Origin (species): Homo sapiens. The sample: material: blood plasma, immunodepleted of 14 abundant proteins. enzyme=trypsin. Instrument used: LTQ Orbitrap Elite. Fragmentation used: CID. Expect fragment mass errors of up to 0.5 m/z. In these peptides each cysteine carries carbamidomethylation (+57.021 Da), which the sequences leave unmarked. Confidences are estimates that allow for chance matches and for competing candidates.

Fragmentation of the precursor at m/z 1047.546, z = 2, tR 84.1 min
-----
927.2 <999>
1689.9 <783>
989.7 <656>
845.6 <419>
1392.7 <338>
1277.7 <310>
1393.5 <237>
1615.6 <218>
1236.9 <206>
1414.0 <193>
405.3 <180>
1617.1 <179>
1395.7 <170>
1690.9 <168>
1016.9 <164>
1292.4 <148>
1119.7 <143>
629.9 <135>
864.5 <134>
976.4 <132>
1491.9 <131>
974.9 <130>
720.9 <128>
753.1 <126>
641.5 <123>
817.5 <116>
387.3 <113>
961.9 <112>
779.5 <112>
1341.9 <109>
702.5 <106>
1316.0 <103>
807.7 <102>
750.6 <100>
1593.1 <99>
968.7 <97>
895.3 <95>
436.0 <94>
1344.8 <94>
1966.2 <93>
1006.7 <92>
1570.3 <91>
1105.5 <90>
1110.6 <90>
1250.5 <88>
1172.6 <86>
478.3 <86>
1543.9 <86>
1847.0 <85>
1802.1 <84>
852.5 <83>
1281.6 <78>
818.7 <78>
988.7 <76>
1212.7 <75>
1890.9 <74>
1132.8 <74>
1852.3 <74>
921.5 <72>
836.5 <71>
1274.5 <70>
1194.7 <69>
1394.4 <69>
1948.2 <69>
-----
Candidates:
1. KIYPTVN(deam)CQPLGMISLMK | 0.95
Elemental formula: C93H156N22O26S3; Calculated mass: 2093.0723 Da; Explained intensity: 52%; Cleavages seen: 10 of 17; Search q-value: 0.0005; From protein: Kininogen-1 (KNG1, P01042); Protein positions: 363-380; Taxon: Homo sapiens; Measured neutral mass: 2093.077 Da; Residues the ladder does not order: P4-T5, C8-Q9, P10-L11, G12-I14, L16-K18
Ion assignments:
| m/z | ion |
|---|---|
| 927.2 | y16^2+ |
| 1689.9 | y15 |
| 989.7 | y9 |
| 845.6 | y15^2+ |
| 1392.7 | y12 |
| 1277.7 | y11 |
| 405.3 | b3 |
| 1690.9 | y15 13C |
| 1491.9 | y13 |
| 974.9 | b17^2+ or y17-18^2+ |
| 817.5 | b7 |
| 387.3 | b3-18 |
| 779.5 | y7 |
| 702.5 | b6 |
| 1344.8 | a12 |
| 1966.2 | y17 |
| 1105.5 | b9 |
| 478.3 | y4 |
| 852.5 | b15^2+ |
| 818.7 | b7 13C |
| 836.5 | y15-18^2+ |